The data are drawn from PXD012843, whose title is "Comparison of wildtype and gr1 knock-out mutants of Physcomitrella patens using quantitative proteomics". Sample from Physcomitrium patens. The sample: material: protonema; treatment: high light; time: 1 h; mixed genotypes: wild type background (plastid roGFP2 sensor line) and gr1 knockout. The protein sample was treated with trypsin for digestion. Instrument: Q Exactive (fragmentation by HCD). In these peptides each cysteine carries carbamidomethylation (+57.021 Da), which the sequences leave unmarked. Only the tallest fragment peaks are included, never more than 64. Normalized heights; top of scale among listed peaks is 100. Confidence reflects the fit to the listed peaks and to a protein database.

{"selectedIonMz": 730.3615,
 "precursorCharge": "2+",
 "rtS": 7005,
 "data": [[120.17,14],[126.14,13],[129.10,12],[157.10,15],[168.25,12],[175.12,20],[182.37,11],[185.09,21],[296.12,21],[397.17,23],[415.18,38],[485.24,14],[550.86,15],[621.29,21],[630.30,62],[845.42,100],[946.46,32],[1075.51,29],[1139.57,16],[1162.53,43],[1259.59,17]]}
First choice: LSPSETPEMLAER (prob. 99%)
Elemental formula: C61H102N16O23S
Monoisotopic mass: 1458.7024 Da
Bond coverage: 6 of 12
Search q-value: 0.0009
Protein: indole-3-glycerol-phosphate synthase (LOC112273628, A9TA68)
Protein positions: 244-256
Taxon: Physcomitrium patens
Matched peaks:
157.10 → int(SP-CO)
175.12 → y1+
185.09 → int(SP)
415.18 → int(PSET)
621.29 → y11-H2O++
630.30 → y11++
845.42 → y7+
946.46 → y8+
1075.51 → y9+
1162.53 → y10+
1259.59 → y11+